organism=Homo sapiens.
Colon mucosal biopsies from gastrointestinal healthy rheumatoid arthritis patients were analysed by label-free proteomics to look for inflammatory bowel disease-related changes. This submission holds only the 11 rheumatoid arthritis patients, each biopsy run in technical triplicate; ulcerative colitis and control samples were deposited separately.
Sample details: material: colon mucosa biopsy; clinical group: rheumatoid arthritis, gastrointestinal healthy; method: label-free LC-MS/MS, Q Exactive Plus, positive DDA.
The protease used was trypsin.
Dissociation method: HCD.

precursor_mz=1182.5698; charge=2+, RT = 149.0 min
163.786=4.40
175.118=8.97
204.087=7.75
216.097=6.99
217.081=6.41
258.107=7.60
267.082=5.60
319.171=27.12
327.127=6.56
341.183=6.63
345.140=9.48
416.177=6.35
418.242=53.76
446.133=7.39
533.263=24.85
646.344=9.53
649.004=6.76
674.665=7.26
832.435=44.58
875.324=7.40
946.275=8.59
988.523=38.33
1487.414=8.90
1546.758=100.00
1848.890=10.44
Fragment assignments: 175.118 = y1, 319.171 = y3, 418.242 = y4, 533.263 = y5, 646.344 = y6, 832.435 = y7, 988.523 = y9, 1546.758 = y14, 1848.890 = y17, 216.097 = internal-QS, 217.081 = internal-SE, 258.107 = internal-EQ, 327.127 = internal-SEQ-H2O, 345.140 = internal-SEQ, 416.177 = internal-ASEQ
ID: VASEQSSQPTC[Carbamidomethyl]TVGVWIDVGSR selected as M+1
Est. probability: 90%
Mods: carbamidomethylation on C11
Molecular formula: C99H159N29O36S
Theoretical neutral mass: 2362.1223 Da
Intensity explained: 84%
Measured neutral mass: 2363.125 Da (M+1 peak)
Order not fixed by the main ion series: V1-Q5, S6-Q8, P9-V13, G14-V15, G20-S21